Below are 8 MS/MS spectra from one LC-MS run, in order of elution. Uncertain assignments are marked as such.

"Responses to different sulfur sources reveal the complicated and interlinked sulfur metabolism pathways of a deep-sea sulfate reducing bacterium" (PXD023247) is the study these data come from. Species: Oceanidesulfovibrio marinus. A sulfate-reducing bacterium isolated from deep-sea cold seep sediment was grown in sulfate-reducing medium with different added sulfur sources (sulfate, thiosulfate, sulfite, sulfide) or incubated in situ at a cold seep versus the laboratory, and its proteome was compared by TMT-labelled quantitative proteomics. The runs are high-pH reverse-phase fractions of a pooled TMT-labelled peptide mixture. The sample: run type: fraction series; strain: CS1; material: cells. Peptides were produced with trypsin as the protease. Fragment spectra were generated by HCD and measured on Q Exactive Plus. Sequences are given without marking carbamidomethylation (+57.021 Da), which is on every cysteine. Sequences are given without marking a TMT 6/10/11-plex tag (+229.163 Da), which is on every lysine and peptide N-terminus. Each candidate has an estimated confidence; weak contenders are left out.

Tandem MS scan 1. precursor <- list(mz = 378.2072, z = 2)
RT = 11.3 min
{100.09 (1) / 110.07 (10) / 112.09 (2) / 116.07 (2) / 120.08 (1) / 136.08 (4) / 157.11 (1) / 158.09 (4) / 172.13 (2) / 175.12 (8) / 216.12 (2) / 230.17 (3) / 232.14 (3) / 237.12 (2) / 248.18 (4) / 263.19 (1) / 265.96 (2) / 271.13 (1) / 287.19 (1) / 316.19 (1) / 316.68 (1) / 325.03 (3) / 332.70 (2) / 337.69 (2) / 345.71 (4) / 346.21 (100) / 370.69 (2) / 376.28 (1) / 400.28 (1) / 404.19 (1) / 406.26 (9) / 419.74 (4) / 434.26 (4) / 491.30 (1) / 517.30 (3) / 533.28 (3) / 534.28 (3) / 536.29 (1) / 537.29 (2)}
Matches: no peptide assigned

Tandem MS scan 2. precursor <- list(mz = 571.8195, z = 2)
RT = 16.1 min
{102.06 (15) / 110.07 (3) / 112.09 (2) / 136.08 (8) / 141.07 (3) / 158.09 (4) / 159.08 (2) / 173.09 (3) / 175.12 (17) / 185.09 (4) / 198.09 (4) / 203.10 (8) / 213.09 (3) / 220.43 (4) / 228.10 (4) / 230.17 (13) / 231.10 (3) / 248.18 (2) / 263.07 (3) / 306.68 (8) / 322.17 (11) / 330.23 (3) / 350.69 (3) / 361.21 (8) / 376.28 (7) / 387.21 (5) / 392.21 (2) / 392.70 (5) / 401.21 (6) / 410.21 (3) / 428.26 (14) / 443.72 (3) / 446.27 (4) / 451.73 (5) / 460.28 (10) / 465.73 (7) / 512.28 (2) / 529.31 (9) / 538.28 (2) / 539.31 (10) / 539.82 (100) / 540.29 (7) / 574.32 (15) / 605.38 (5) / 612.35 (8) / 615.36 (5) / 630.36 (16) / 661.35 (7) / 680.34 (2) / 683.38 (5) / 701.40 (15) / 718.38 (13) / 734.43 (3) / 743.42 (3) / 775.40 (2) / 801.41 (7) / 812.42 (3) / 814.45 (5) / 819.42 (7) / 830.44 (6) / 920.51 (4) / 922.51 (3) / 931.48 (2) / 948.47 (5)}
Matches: no confident match

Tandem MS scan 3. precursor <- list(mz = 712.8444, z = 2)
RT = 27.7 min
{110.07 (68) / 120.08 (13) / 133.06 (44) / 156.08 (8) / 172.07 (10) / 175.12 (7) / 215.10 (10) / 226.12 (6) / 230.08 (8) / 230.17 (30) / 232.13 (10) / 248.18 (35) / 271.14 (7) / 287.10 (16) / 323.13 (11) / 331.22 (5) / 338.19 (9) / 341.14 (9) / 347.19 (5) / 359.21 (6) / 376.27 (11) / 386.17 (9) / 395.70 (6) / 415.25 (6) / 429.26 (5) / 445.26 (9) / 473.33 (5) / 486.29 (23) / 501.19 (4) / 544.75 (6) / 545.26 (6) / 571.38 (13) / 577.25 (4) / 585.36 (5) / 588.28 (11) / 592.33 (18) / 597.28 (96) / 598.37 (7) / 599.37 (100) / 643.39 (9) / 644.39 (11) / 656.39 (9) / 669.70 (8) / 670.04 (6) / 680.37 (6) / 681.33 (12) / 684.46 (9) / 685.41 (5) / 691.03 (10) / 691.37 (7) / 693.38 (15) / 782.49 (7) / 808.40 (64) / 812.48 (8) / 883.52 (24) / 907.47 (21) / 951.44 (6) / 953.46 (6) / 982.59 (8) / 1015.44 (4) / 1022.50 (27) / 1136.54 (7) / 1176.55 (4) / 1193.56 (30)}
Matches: unassigned

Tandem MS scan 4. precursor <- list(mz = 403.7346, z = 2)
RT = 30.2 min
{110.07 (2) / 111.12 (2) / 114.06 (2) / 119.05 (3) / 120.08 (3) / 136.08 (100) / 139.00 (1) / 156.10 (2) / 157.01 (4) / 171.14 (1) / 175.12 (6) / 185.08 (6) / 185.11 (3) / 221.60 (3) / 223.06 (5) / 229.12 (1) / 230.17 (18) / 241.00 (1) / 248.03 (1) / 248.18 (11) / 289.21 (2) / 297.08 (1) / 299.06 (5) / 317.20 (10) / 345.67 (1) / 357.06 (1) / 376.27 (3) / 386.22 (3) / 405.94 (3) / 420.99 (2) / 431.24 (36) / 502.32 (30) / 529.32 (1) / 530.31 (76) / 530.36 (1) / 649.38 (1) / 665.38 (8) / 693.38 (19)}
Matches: unidentified

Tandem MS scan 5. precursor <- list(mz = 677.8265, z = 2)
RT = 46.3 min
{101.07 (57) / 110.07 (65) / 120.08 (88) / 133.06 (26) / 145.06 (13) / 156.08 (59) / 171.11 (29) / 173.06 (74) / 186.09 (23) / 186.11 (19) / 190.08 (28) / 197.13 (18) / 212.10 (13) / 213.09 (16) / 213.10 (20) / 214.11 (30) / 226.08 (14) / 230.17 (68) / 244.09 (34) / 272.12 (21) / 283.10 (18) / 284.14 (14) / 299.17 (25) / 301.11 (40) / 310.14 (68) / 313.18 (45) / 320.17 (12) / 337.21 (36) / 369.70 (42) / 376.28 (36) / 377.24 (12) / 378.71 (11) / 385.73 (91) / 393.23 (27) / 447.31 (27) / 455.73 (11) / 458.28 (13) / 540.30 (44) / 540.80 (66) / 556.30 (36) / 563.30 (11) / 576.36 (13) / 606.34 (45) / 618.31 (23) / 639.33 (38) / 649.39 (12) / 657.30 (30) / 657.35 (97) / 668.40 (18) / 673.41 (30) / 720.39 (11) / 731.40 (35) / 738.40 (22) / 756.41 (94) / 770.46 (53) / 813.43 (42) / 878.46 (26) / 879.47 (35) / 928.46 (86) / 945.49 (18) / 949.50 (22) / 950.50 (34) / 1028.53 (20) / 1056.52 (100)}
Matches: unknown

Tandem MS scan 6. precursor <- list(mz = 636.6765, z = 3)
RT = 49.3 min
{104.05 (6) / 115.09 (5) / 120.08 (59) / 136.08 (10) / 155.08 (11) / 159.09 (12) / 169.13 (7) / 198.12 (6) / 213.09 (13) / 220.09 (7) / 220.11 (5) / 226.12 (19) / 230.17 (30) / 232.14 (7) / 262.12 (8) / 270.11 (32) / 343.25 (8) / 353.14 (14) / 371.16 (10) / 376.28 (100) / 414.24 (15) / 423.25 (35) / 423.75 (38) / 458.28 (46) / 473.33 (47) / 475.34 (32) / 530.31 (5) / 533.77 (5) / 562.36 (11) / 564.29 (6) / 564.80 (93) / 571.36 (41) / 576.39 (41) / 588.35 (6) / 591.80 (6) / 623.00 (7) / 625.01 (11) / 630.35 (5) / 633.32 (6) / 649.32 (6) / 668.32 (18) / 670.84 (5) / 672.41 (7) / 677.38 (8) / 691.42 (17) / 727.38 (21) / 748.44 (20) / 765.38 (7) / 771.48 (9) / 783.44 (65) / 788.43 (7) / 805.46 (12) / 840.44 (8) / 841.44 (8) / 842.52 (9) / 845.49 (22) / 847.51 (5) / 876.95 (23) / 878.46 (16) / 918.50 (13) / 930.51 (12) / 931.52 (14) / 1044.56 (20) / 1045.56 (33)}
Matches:
- SM(ox)ANWVGMVVDPK - 0.55
- SMANWVGM(ox)VVDPK - 0.35
These differ only in where the modification sits.
Fragment matches (best match):
y1: 376.28
y2: 473.33
cleaved tag: 230.17
immonium W: 159.09
immonium M: 104.05
b4: 649.32
y3: 588.35
y9^2: 630.35

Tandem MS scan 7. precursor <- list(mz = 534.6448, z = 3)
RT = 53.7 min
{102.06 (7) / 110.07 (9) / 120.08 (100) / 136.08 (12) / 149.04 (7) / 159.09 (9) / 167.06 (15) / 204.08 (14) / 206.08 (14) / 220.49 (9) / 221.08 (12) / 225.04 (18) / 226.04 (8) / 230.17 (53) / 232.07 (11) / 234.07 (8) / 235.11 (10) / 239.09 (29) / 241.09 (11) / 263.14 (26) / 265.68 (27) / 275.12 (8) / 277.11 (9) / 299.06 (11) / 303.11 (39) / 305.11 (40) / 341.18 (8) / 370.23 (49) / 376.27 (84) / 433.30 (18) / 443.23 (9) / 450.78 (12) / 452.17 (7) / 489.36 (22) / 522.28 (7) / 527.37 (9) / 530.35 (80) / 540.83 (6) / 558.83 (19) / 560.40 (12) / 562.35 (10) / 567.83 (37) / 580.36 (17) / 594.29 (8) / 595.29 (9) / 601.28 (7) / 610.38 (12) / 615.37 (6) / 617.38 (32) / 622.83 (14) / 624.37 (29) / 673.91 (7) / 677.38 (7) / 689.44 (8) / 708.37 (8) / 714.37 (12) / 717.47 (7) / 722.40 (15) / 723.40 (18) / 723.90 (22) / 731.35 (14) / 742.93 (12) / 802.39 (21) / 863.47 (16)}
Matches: none found

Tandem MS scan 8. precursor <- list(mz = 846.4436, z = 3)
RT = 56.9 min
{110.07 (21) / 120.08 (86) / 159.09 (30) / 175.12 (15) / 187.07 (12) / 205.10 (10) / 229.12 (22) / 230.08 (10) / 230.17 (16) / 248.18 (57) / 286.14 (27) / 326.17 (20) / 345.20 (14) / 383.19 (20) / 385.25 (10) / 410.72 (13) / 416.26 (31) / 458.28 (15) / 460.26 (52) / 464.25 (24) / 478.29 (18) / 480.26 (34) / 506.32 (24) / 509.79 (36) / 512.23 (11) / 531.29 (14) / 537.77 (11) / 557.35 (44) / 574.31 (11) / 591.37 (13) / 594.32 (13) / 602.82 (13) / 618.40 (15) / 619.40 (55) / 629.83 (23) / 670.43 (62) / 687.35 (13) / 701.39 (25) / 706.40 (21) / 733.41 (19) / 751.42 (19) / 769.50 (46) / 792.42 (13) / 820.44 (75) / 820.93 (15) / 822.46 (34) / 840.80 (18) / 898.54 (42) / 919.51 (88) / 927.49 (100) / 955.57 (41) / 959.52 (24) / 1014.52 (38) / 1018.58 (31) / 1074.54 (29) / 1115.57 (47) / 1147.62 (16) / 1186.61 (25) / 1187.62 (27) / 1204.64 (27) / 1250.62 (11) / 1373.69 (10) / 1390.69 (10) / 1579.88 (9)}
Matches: unidentified